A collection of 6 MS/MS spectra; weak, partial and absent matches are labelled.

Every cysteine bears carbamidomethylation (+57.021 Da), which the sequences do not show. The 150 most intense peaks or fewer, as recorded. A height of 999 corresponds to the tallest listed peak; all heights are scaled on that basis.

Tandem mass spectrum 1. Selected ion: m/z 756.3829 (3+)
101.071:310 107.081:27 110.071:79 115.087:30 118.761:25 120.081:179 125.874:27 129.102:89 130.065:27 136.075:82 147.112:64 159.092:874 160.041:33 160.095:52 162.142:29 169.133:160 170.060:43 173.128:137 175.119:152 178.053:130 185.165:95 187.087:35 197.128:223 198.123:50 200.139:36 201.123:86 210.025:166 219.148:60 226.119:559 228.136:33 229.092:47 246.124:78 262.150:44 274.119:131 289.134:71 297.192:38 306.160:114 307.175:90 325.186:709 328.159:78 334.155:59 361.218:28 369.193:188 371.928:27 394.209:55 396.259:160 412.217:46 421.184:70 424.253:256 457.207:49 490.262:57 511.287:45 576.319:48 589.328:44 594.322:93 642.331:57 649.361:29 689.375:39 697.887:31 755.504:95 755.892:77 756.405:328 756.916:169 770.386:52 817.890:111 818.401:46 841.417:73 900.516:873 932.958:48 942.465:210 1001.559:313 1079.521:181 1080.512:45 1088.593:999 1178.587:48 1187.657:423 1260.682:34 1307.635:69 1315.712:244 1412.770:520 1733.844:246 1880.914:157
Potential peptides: not identified
Neutral mass: 2266.127 Da

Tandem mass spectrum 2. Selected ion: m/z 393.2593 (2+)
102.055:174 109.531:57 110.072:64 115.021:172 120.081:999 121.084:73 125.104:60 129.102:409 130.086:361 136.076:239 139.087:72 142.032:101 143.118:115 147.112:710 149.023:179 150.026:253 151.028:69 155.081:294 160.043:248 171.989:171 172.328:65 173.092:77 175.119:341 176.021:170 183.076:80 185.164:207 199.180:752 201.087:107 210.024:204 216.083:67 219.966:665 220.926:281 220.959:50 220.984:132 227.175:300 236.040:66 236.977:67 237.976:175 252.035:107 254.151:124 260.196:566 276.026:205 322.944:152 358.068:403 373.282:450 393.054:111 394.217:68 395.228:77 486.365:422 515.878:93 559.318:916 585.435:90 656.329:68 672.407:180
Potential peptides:
- EAVLLLK (95%)
Chemical formula: C37H68N8O10
Calculated monoisotopic mass: 784.5058 Da
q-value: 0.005
Protein match: Large ribosomal subunit protein uL4 (RPL4, P36578)
Residues: 166-172
Neutral mass: 784.504 Da
Fragment assignments: 102.055 [a1] | 129.102 [y1-H2O] | 130.086 [y1-NH3] | 147.112 [y1] | 173.092 [a2] | 183.076 [b2-H2O] | 201.087 [b2] | 260.196 [y2] | 373.282 [y3] | 395.228 [b4-H2O] | 486.365 [y4] | 585.435 [y5]

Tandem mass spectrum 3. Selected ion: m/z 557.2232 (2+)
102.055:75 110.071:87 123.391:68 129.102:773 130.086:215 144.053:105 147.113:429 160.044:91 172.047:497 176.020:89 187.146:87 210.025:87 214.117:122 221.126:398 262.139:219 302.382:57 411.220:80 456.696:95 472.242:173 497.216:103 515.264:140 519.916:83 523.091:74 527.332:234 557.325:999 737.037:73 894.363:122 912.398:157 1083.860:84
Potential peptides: not identified
Neutral mass: 1112.432 Da

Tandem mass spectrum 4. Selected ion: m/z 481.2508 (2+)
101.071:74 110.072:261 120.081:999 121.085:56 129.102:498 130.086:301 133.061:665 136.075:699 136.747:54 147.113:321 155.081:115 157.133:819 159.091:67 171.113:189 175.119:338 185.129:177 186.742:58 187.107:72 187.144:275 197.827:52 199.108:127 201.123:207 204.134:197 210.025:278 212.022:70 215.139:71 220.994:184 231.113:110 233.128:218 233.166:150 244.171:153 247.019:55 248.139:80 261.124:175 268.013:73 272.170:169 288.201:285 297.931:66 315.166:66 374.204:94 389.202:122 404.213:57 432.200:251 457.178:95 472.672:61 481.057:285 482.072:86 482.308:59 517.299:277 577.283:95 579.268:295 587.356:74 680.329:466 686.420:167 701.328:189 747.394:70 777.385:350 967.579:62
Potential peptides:
- AIPTFPCR (80%)
- none of these (20%)
Neutral mass: 960.487 Da
Fragment assignments: 120.081 [F immonium] | 121.085 [F immonium iso1] | 157.133 [a2] | 175.119 [y1] | 185.129 [b2] | 432.200 [y3] | 579.268 [y4] | 680.329 [y5] | 777.385 [y6]

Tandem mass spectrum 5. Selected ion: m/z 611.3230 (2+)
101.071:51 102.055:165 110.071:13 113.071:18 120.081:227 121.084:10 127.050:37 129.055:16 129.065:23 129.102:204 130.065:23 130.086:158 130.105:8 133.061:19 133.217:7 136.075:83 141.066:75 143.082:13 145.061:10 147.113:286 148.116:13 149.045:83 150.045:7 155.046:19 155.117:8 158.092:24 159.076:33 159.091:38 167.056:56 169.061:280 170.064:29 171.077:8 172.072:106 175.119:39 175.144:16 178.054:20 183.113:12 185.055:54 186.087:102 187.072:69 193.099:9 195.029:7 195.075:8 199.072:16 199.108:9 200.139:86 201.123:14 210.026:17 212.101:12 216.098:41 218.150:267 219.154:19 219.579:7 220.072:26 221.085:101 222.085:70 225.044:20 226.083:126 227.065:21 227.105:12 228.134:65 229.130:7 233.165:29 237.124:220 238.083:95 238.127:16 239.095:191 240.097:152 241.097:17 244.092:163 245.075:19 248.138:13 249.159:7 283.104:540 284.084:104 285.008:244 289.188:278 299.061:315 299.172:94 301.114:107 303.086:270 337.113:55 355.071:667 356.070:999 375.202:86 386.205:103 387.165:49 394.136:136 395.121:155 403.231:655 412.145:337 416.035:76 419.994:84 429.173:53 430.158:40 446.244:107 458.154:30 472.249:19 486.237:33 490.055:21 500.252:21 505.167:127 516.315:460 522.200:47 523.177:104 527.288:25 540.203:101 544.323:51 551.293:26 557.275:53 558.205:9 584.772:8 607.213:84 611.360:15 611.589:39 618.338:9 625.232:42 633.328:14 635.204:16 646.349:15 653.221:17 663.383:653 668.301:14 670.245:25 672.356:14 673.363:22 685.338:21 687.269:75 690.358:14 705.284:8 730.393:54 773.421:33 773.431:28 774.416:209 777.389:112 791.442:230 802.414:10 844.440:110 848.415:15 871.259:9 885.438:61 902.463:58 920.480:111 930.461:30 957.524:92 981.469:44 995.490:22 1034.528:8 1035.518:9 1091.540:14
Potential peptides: no confident match
Neutral mass: 1220.631 Da

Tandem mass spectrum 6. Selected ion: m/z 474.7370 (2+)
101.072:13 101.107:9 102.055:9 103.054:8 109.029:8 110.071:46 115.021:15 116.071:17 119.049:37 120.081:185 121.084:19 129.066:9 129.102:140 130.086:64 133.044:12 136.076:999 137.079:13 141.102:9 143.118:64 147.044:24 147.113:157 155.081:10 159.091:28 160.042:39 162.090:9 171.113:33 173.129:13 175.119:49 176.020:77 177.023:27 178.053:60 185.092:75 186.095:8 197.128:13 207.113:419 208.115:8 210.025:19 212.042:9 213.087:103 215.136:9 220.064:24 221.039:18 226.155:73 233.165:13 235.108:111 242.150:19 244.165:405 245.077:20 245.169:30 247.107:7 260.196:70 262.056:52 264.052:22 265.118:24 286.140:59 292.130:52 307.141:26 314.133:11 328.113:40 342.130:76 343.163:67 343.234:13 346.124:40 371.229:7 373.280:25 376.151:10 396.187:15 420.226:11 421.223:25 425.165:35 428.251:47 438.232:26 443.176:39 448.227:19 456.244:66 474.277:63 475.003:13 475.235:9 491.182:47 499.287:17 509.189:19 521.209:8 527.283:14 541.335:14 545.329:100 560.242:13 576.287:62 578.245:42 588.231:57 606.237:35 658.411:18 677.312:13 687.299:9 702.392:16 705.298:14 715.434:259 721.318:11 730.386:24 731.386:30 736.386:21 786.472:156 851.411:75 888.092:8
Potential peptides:
- [Gln->pyro-Glu]-QTYSPELK (35%)
- none of these (65%)
Neutral mass: 947.459 Da
Fragment assignments: 101.072 [Q immonium] | 101.107 [K immonium] | 102.055 [E immonium] | 129.102 [y1-H2O] | 130.086 [y1-NH3] | 136.076 [Y immonium] | 137.079 [Y immonium iso1] | 147.113 [y1] | 185.092 [a2] | 186.095 [a2 iso1] | 213.087 [b2] | 260.196 [y2] | 314.133 [int. SPE] | 371.229 [y3-H2O] | 376.151 [b3] | 736.386 [y6]

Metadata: The digestion used trypsin. Instrument | Orbitrap Fusion. Note that fragments of known charge are reported as if singly charged.